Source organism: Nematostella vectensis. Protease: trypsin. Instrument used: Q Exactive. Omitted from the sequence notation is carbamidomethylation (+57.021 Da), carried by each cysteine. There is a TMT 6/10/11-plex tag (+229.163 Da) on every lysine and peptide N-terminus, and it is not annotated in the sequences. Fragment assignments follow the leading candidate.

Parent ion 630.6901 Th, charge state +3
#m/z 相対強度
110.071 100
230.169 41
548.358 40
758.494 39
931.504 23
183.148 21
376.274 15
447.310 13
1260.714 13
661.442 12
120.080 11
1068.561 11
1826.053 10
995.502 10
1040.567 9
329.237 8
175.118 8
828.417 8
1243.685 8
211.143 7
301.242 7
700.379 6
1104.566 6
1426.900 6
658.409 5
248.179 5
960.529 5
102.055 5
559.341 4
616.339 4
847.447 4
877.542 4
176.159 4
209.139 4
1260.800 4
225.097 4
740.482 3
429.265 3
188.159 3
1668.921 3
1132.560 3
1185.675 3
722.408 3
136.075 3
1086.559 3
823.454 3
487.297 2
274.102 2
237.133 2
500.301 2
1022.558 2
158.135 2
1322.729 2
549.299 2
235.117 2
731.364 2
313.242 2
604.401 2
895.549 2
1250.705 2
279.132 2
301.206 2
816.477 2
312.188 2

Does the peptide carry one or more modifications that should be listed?
Yes. Reportable: oxidation on M3.

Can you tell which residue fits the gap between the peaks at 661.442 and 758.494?
Gap of 97.052 observed, consistent with residue mass 97.053 for proline (P).

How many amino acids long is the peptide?
The peptide has 13 residues.

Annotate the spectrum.
376.274 y1, 447.310 y2, 548.358 y3, 661.442 y4, 758.494 y5, 895.549 y6, 329.237 b1, 722.408 b4, 823.454 b5, 995.502 b7, 1132.560 b8, 740.482 y5-18, 877.542 y6-18, 559.341 b3-64, 658.409 b4-64, 816.477 b6-64, 931.504 b7-64, 1068.561 b8-64, 301.242 a1, 1104.566 a8, 183.148 internal PI-28, 211.143 internal PI, 235.117 internal HP, 274.102 internal TGD, 312.188 internal PIT, 110.071 immonium H, 120.080 immonium F, 230.169 whole tag

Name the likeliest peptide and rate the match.
VFM(ox)VTGDHPITAK (0.99)

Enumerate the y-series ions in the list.
y1, y2, y3, y4, y5 and y6.